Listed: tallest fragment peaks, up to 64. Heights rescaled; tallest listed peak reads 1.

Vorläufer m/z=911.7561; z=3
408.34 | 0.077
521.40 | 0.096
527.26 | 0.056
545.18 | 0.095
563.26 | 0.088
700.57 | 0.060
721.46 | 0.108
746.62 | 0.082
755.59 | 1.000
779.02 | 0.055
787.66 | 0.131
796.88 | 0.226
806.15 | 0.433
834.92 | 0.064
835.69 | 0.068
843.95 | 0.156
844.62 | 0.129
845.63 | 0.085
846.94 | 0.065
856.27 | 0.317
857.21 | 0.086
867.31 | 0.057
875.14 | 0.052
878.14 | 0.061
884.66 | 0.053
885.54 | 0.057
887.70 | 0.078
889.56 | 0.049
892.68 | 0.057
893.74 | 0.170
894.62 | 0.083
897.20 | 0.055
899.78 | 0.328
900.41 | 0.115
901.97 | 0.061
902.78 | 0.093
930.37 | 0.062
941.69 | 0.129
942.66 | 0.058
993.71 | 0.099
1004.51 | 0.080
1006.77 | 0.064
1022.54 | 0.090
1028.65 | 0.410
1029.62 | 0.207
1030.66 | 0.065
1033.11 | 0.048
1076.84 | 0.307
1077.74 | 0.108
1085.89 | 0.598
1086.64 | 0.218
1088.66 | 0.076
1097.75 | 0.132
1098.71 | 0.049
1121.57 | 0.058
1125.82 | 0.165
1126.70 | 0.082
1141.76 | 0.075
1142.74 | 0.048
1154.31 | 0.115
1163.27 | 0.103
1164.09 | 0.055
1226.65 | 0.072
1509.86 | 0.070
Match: TSESGTPSSSTPQEN[Deamidated]TISGYSLLTC[Carbamidomethyl]K (55%); alternatively TSESGTPSSSTPQ[Deamidated]ENTISGYSLLTC[Carbamidomethyl]K (30%); alternatively something else (15%)
Same sequence; the site is what is uncertain.
Measured neutral mass: 2732.246 Da
Assignments (first sequence):
| m/z | ion |
|---|---|
| 408.34 | y3 |
| 521.40 | y4 |
| 721.46 | y6 |
| 884.66 | y7 |
| 941.69 | y8 |
| 1028.65 | y9 |
| 1141.76 | y10 |
| 856.27 | y15++ |
| 1085.89 | y20++ |
| 563.26 | b6 |
| 1022.54 | b11 |
| 746.62 | b15++ |
| 796.88 | b16++ |
| 897.20 | b18++ |
| 545.18 | b6-H2O |
| 1004.51 | b11-H2O |
| 844.62 | b17-H2O++ |
| 942.66 | y8 M+1 |
| 1029.62 | y9 M+1 |
| 1142.74 | y10 M+1 |

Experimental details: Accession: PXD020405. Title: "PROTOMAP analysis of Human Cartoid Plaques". organism=Homo sapiens. Conditions of this sample: material: carotid atherosclerotic plaque tissue; clinical group: carotid atherosclerosis; method: SDS-PAGE in-gel tryptic digest, label-free LC-MS/MS; fraction: gel band 2. Digestion protease: trypsin. Fragmentation used: CID. MS2 resolution: low (0.5 m/z tolerance).